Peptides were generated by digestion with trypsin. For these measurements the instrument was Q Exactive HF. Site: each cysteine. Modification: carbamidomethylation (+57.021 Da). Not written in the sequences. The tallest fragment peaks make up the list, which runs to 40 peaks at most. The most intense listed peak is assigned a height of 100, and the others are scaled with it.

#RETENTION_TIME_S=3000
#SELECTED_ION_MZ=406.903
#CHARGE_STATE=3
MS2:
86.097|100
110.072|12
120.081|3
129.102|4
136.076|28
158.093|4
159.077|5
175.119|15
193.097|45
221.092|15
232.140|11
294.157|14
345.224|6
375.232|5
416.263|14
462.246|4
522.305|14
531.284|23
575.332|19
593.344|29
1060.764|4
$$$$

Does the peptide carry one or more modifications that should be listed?
No reportable modification.

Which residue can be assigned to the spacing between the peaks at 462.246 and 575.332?
The match is leucine or isoleucine (L/I): gap 113.086, residue mass 113.084.

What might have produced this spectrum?
GVHPALIDALGR - high

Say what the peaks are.
86.097 immonium L/I | 110.072 immonium H | 129.102 a2 | 158.093 y1-17 | 175.119 y1 | 232.140 y2 | 294.157 b3 | 345.224 y3 | 416.263 y4 | 462.246 b5 | 531.284 y5 | 575.332 b6

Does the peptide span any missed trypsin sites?
No missed cleavages.